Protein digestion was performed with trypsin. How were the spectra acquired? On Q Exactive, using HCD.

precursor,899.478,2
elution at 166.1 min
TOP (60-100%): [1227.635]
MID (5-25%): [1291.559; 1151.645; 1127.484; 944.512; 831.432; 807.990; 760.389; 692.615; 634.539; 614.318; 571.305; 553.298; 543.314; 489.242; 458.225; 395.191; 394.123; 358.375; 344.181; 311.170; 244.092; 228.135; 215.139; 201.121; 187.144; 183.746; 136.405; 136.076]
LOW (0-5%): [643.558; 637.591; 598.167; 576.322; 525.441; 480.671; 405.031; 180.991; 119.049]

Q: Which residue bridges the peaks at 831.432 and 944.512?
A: The separation is 113.080, consistent with leucine or isoleucine (L/I) at residue mass 113.084.

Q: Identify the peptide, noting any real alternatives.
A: TLENLPADLASAIQEGR
P(correct): 90%

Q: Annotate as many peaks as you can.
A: y12 at 1227.635, a2 at 187.144, b2 at 215.139, b5 at 571.305, y9 at 944.512, b4 at 458.225, y7 at 760.389, y12²⁺ at 614.318, y8 at 831.432, int EN at 244.092, a5 at 543.314, b3 at 344.181, b5-H2O at 553.298, y4 at 489.242, int NL at 228.135

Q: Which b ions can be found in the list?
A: b2, b3, b4 and b5.